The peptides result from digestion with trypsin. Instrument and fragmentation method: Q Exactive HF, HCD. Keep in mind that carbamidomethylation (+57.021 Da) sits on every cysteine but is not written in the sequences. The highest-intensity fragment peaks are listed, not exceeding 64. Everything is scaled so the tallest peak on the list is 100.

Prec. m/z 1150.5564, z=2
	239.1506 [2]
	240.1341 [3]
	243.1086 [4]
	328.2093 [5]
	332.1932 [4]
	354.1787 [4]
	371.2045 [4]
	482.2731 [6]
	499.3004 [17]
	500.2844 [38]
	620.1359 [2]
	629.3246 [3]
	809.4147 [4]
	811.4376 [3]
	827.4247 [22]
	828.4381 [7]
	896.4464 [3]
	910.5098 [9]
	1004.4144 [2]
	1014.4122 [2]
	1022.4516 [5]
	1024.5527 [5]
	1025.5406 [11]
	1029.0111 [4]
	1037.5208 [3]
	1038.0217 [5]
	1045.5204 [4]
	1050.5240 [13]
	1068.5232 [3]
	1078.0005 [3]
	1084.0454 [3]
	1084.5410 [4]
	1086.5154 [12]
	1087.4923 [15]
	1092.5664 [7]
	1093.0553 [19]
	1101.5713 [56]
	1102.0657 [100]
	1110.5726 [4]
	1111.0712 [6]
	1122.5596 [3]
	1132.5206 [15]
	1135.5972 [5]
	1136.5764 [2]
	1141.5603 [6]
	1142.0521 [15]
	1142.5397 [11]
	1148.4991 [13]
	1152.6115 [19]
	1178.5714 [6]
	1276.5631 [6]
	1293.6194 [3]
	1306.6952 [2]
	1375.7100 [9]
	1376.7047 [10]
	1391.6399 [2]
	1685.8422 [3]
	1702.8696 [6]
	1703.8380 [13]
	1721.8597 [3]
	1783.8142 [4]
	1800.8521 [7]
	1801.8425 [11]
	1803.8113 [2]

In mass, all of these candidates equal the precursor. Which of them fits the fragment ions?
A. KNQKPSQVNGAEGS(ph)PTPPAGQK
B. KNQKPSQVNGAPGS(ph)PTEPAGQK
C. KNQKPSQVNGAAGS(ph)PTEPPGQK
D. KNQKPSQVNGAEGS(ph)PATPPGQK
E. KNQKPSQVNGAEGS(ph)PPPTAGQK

B, KNQKPSQVNGAPGS(ph)PTEPAGQK.

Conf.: almost certain, 98%
Fragment ions: y3+ at 332.1932, y5+ at 500.2844, y6+ at 629.3246, y8+ at 827.4247, y11+ at 1148.4991, y13+ at 1276.5631, y21++ at 1086.5154, b3+ at 371.2045, b4+ at 499.3004, b7+ at 811.4376, b8+ at 910.5098, b9+ at 1024.5527, b11+ at 1152.6115, b13+ at 1306.6952, b17+ at 1800.8521, y8-H2O+ at 809.4147, y9-H3PO4+ at 896.4464, y11-H3PO4+ at 1050.5240, y13-H3PO4+ at 1178.5714, y18-H3PO4+ at 1703.8380, y21-H3PO4++ at 1037.5208, y21-NH3++ at 1078.0005, b3-NH3+ at 354.1787, b4-NH3+ at 482.2731, b11-NH3+ at 1135.5972, b14-H3PO4+ at 1375.7100, b17-H3PO4+ at 1702.8696, b17-NH3+ at 1783.8142, prec-H3PO4++ at 1101.5713, prec-H2O++ at 1141.5603, prec-NH3++ at 1142.0521, int(NQ) at 243.1086, y21-H3PO4++ isotope at 1038.0217, prec-H3PO4++ isotope at 1102.0657, b14-H3PO4+ isotope at 1376.7047, b17+ isotope at 1801.8425